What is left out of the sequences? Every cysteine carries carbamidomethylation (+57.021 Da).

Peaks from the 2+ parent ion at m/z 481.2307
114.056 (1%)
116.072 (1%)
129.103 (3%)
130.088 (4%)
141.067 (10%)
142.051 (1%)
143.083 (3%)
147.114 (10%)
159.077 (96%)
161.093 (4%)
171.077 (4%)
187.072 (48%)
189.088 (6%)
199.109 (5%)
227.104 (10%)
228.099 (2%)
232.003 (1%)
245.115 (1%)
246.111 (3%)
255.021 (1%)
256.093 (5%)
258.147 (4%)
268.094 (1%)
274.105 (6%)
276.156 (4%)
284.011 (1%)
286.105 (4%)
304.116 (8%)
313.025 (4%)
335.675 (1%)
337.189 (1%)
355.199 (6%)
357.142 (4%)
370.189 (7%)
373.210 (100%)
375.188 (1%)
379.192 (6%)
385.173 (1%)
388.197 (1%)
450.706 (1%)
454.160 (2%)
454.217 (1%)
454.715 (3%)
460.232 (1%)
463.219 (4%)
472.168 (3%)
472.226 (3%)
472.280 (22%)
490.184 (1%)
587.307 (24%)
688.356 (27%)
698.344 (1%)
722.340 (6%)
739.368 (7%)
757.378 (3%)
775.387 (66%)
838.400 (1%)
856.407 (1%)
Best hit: DASTDVPEK (prob. 0.99)
PTMs: none
Theoretical neutral mass: 960.4400 Da
Mass error: +7.1 ppm
Intensity explained: 88%
Bonds covered: 7 of 8
From protein: Nucleoporin Nup43 (NUP43, Q8NFH3)
Neutral mass: 960.447 Da
Residues whose order the peaks leave open: D1-A2
Labelled peaks:
y1: 147.114
y2: 276.156
y3: 373.210
y4: 472.280
y5: 587.307
y6: 688.356
y7: 775.387
y7^2: 388.197
b2: 187.072
b3: 274.105
b5: 490.184
y1-H2O: 129.103
y1-NH3: 130.088
y2-H2O: 258.147
y3-H2O: 355.199
y6-H2O^2: 335.675
y7-H2O: 757.378
y7-H2O^2: 379.192
b3-H2O: 256.093
b4-H2O: 357.142
b5-H2O: 472.168
a2: 159.077
a3: 246.111
precursor-H2O^2: 472.226
int. ST-CO: 161.093
int. ST-H2O: 171.077
int. ST: 189.088
int. PE-CO: 199.109
int. PE: 227.104
int. STD-H2O: 286.105
int. STD: 304.116

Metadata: The origin of the sample is Homo sapiens. How were the ions fragmented? By HCD.